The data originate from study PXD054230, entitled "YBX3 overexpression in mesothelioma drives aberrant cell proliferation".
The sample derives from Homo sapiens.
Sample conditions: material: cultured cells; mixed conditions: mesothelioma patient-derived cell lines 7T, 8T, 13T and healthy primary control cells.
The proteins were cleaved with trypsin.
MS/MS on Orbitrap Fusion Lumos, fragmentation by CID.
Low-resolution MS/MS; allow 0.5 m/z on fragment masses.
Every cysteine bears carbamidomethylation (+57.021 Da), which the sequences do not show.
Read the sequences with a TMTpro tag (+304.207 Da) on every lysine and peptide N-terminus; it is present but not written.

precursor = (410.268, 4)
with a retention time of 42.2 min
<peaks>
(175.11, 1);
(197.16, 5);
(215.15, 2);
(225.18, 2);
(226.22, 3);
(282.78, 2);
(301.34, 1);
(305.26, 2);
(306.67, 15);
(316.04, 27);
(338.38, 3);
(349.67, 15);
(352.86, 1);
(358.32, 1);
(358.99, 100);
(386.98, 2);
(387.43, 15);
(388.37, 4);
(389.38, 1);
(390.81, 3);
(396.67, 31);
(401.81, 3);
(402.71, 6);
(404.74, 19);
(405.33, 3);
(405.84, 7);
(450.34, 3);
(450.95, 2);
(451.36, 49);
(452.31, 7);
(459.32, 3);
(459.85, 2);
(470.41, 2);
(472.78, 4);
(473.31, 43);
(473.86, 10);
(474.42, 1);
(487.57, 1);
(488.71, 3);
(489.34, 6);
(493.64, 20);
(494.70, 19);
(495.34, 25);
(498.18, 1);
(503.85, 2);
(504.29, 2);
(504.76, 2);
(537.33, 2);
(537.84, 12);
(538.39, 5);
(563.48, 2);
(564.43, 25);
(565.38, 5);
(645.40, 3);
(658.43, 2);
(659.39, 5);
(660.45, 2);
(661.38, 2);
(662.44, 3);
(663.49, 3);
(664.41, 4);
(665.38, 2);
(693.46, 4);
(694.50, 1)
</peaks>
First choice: TSALLGARLK 0.60; another sequence or form 0.40
Assigned peaks: 358.99: y7(3+), 396.67: y4(2+), 451.36: y1, 452.31: y1+i, 537.84: b8(2+) or y7(2+), 564.43: y2 or b3, 659.39: b4-H2O, 660.45: b4-H2O+i